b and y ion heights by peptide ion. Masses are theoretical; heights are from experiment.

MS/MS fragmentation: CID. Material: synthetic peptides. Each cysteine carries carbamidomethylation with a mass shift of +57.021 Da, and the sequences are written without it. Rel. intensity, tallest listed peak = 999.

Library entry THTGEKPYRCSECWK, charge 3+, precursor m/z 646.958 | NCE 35
peak 199.095 I=3 b4++
peak 239.114 I=166 b2
peak 247.115 I=1 y3++
peak 333.192 I=18 y2
peak 340.162 I=31 b3
peak 355.152 I=4 y5++
peak 376.190 I=5 b7++
peak 397.183 I=7 b4
peak 435.168 I=4 y6++
peak 457.722 I=9 b8++
peak 493.223 I=42 y3
peak 513.218 I=15 y7++
peak 526.226 I=43 b5
peak 535.773 I=13 b9++
peak 594.750 I=44 y8++
peak 615.788 I=999 b10++
peak 622.265 I=34 y4
peak 643.276 I=3 y9++
peak 654.321 I=8 b6
peak 659.304 I=7 b11++
peak 707.324 I=169 y10++
peak 709.297 I=11 y5
peak 723.825 I=21 b12++
peak 751.373 I=11 b7
peak 771.845 I=32 y11++
peak 800.356 I=438 y12++
peak 803.840 I=22 b13++
peak 850.880 I=984 y13++
peak 869.328 I=12 y6
peak 896.880 I=41 b14++
peak 914.437 I=4 b8
peak 919.409 I=12 y14++
peak 1025.429 I=6 y7
peak 1070.538 I=1 b9
peak 1285.545 I=12 y9

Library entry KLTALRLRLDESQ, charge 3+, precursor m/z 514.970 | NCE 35
peak 147.076 I=17 y1
peak 234.108 I=22 y2
peak 242.186 I=14 b2
peak 264.181 I=1 b5++
peak 342.232 I=3 b6++
peak 343.234 I=3 b3
peak 363.151 I=21 y3
peak 414.271 I=2 b4
peak 430.727 I=6 y7++
peak 476.824 I=9 b8++
peak 478.178 I=7 y4
peak 508.778 I=3 y8++
peak 527.355 I=50 b5
peak 533.366 I=5 b9++
peak 565.320 I=11 y9++
peak 590.880 I=126 b10++
peak 591.262 I=113 y5
peak 600.838 I=54 y10++
peak 651.362 I=674 y11++
peak 655.401 I=75 b11++
peak 698.917 I=317 b12++
peak 707.904 I=999 y12++
peak 860.447 I=6 y7
peak 952.641 I=1 b8

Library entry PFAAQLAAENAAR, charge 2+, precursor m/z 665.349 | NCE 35
peak 245.128 I=94 b2
peak 246.156 I=27 y2
peak 316.162 I=229 y6++
peak 316.166 I=229 b3
peak 317.193 I=55 y3
peak 387.203 I=155 b4
peak 408.222 I=1 y8++
peak 431.236 I=164 y4
peak 472.251 I=10 y9++
peak 507.770 I=3 y10++
peak 515.261 I=204 b5
peak 543.289 I=18 y11++
peak 560.279 I=221 y5
peak 616.823 I=11 y12++
peak 628.345 I=272 b6
peak 631.316 I=444 y6
peak 699.382 I=187 b7
peak 702.353 I=999 y7
peak 770.420 I=104 b8
peak 815.437 I=715 y8
peak 899.462 I=83 b9
peak 943.496 I=468 y9
peak 1013.505 I=20 b10
peak 1014.533 I=293 y10
peak 1084.542 I=39 b11
peak 1085.570 I=438 y11
peak 1155.579 I=31 b12
peak 1232.638 I=37 y12

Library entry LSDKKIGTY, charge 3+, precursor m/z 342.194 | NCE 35
peak 182.081 I=90 y1
peak 201.123 I=36 b2
peak 222.626 I=1 b4++
peak 283.129 I=5 y2
peak 286.674 I=4 b5++
peak 316.150 I=17 b3
peak 343.216 I=1 b6++
peak 355.216 I=83 y6++
peak 412.729 I=87 y7++
peak 422.250 I=98 b8++
peak 444.245 I=2 b4
peak 453.234 I=5 y4
peak 456.245 I=999 y8++
peak 572.340 I=3 b5
peak 581.329 I=6 y5
peak 685.424 I=1 b6
peak 709.424 I=2 y6
peak 742.446 I=1 b7